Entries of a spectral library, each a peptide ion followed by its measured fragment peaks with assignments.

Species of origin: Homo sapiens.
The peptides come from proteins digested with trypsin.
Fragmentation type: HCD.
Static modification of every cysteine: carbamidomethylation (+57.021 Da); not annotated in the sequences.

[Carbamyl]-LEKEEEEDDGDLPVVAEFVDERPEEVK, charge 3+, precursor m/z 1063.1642
[129.102,733] "a1";[130.086,128] "y1-NH3";[147.113,308] "y1";[157.097,146] "b1";[169.134,306] "int PV-CO";[197.128,397] "int PV";[226.155,126];[240.134,260]
[244.165,999];[246.181,234] "y2";[286.139,95] "b2";[288.082,106] "int DDG";[296.197,220] "int PVV";[310.097,188];[338.092,792];[367.233,169] "int PVVA"
[369.176,104];[402.246,130];[403.109,141] "int DDGD";[423.181,163];[443.734,154] "y7^2";[451.176,248];[454.302,316];[496.276,103] "int PVVAE"
[500.272,102];[525.266,121] "b4-H2O";[532.150,104];[534.213,149];[543.278,169] "b4";[552.224,215];[601.318,171] "y5";[636.297,99]
[672.318,190] "b5";[724.356,158] "y12^2";[738.289,177];[757.423,130] "y6";[773.891,180] "y13^2";[801.360,94] "b6";[871.951,296] "y15^2";[886.463,684] "y7"
[965.412,111];[968.452,157];[974.971,105];[1001.489,350] "y8";[1032.477,103];[1100.559,320] "y9";[1160.461,148] "b9";[1239.584,116]
[1247.627,440] "y10";[1289.500,283];[1301.600,140];[1313.652,162];[1315.484,159] "b11-NH3";[1332.506,628] "b11";[1358.656,116] "y11-H2O";[1369.704,183]
[1376.668,491] "y11";[1402.588,151];[1427.581,105] "b12-H2O";[1445.583,269] "b12";[1447.707,853] "y12";[1546.773,572] "y13";[1645.850,166] "y14";[1742.895,536] "y15"
Match confidence: 0.99

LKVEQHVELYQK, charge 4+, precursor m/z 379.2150
[110.072,138] "imm. H";[119.050,75];[129.066,63];[129.103,774] "y1-H2O";[130.087,114] "y1-NH3";[136.076,999] "imm. Y";[147.113,135] "y1";[157.098,22]
[175.120,73];[181.098,91];[201.124,25] "int VE-CO";[222.124,21];[229.119,46] "int VE";[239.151,102];[240.135,119];[242.188,99] "b2"
[249.099,23];[257.162,236] "y2-H2O";[258.145,461] "y2-NH3";[275.103,39];[275.172,131] "y2";[288.203,54];[292.130,111] "int YQ";[297.673,39]
[321.847,40] "b8^3";[344.208,23];[354.214,107];[368.212,213] "b6^2";[395.167,21] "int EQH";[403.200,101];[403.750,99];[417.748,79] "b7^2"
[425.725,127];[438.236,262] "y3";[456.240,23];[459.260,49];[461.917,69];[466.244,57];[467.592,87] "y11^3";[467.919,40]
[468.268,103];[473.262,63] "b8-H2O^2";[477.207,35];[482.268,509] "b8^2";[494.236,71] "int VEQH";[515.807,23];[524.809,56];[529.804,25] "b9-H2O^2"
[538.811,66] "b9^2";[551.322,80] "y4";[587.301,21] "y9^2";[593.306,69];[598.357,25] "b5";[622.334,83];[628.327,21] "y10-NH3^2";[662.352,22] "y5-H2O"
[680.365,80] "y5";[718.376,20];[722.347,174];[735.418,182] "b6";[736.434,89];[835.433,69];[850.434,47];[963.520,84]
Match confidence: 0.99

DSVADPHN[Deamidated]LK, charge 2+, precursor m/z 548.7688
[114.995,30];[159.114,45];[175.073,190] "a2";[203.068,301] "b2";[206.474,39];[235.121,110] "int PH";[236.865,39];[239.202,42]
[246.122,52];[246.865,38];[256.131,65];[257.965,38];[260.199,84] "y2";[284.126,538] "b3-H2O";[286.143,46] "int VAD";[300.771,47]
[302.137,248] "b3";[305.173,48] "y5^2";[350.148,83] "int DPH";[373.175,63] "b4";[375.227,66] "y3";[447.742,55] "y8^2";[473.668,59];[512.288,63] "y4"
[605.267,54];[608.357,105];[609.339,999] "y5";[724.369,189] "y6";[794.416,54];[795.402,517] "y7";[894.461,99];[970.380,59]
[973.390,70]
Match confidence: 0.99

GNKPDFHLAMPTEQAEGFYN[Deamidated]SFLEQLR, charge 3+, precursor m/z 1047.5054
[129.103,243];[175.120,179] "y1";[282.158,63] "b3-H2O";[283.141,99] "b3-NH3";[288.206,99] "y2";[300.169,64] "b3";[416.264,181] "y3";[456.212,82] "int PTEQ"
[512.251,162] "b5";[545.307,186] "y4";[556.274,83] "b10^2";[585.798,118] "y9^2";[648.288,160];[656.299,69];[658.393,117] "y5";[659.320,79] "b6"
[719.845,140] "b13^2";[720.349,152] "b13^2 isotope";[752.363,64] "y12^2";[752.863,74] "y12^2 isotope";[783.875,260] "b14^2";[784.378,319] "b14^2 isotope";[796.382,126] "b7";[805.465,228] "y6"
[819.396,510] "b15^2";[883.918,688] "b16^2";[892.494,393] "y7";[909.461,139] "b8";[912.427,302] "b17^2";[971.959,92];[972.462,177];[977.451,95] "b18-NH3^2"
[980.500,228] "b9";[985.965,738] "b18^2";[986.465,992] "b18^2 isotope";[1006.980,70] "y17-NH3^2";[1007.521,999] "y8";[1015.488,490] "y17^2";[1036.160,62];[1041.505,209] "parent-H2O^3"
[1041.833,450] "parent-NH3^3";[1049.492,164];[1054.000,65];[1067.495,479] "b19^2";[1067.997,834] "b19^2 isotope";[1081.009,153] "y18^2";[1111.544,558] "b10";[1117.523,64]
[1125.011,146] "b20^2";[1125.509,279] "b20^2 isotope";[1168.525,108] "b21^2";[1170.585,806] "y9";[1242.084,90];[1299.108,82];[1315.642,111];[1317.653,160] "y10"
[1363.640,85] "y23-H2O^2";[1374.677,454] "y11";[1375.682,469] "y11 isotope";[1421.183,108] "y24^2";[1484.198,69];[1503.720,239] "y12";[1574.757,130] "y13";[1575.781,97]
Match confidence: 0.99